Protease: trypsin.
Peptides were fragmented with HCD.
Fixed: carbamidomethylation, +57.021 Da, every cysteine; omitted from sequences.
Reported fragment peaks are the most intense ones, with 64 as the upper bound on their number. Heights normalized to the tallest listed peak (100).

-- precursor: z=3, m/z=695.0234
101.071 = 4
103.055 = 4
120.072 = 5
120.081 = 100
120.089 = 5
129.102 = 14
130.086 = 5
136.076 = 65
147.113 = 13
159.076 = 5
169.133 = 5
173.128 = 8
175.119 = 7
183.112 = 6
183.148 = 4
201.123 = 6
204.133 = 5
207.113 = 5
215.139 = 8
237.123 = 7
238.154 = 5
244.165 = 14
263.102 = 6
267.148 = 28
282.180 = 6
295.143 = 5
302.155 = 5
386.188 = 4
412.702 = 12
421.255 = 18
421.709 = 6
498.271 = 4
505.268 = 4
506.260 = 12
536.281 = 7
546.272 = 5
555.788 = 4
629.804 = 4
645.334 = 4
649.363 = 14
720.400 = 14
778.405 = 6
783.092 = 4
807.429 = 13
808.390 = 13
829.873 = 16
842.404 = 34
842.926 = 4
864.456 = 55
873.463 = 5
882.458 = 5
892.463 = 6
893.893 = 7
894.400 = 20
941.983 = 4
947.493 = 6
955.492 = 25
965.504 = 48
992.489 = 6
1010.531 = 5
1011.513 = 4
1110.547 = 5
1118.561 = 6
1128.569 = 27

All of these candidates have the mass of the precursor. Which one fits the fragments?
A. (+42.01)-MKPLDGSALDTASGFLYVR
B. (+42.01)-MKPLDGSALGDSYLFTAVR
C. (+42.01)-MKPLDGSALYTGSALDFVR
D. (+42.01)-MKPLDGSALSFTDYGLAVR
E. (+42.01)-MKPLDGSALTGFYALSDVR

C: (+42.01)-MKPLDGSALYTGSALDFVR.

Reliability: secure
Matched peaks: 175.119 -> y1; 421.255 -> y3; 536.281 -> y4; 649.363 -> y5; 720.400 -> y6; 807.429 -> y7; 864.456 -> y8; 965.504 -> y9; 1128.569 -> y10; 842.926 -> y16^2; 302.155 -> b2; 386.188 -> b7^2; 842.404 -> b8; 421.709 -> b8^2; 955.492 -> b9; 1118.561 -> b10; 947.493 -> y9-H2O; 1110.547 -> y10-H2O; 555.788 -> y10-H2O^2; 882.458 -> y17-H2O^2; 412.702 -> b8-H2O^2; 629.804 -> b12-H2O^2; 159.076 -> int SA; 263.102 -> int DF; 120.081 -> F immonium; 136.076 -> Y immonium